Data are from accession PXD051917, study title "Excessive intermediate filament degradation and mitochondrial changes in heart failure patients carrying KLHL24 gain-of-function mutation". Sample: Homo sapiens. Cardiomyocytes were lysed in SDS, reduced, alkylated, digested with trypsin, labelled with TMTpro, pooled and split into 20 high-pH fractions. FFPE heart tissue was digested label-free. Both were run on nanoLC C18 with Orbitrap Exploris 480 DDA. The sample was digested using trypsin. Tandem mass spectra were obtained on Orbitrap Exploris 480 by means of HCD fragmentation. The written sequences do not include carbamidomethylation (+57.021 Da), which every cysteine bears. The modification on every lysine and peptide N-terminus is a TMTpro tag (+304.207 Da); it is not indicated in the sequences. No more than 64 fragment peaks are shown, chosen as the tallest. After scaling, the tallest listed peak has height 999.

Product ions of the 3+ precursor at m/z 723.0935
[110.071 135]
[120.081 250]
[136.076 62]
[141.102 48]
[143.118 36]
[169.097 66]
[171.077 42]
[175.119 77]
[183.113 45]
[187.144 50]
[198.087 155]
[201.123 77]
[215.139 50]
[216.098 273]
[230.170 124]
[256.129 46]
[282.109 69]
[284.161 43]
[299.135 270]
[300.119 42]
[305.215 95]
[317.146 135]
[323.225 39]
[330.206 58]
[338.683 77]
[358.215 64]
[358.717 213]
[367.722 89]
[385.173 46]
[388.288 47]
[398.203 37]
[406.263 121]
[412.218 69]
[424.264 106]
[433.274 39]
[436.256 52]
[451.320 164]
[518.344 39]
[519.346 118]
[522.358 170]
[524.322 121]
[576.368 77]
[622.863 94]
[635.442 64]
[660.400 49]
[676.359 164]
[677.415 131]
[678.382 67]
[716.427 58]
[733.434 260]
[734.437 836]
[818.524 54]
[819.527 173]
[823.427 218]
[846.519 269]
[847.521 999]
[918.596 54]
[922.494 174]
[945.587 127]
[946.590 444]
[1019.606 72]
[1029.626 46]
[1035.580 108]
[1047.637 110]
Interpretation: NQEFVLLPASEIAK
Estimated confidence: firm, 99%
PTMs: only the fixed ones; Elemental formula: C87[13C]14H165N19[15N]4O28; Explained intensity: 17%; Backbone bonds with an ion: 8 of 13; Source protein: Kelch-like protein 5 (KLHL5, Q96PQ7); Observed mass: 2166.259 Da
Fragment assignments:
mz,ion
451.320,y_1
522.358,y_2
635.442,y_3
1019.606,y_7
676.359,b_3
823.427,b_4
922.494,b_5
1035.580,b_6
120.081,immonium F
305.215,tag ion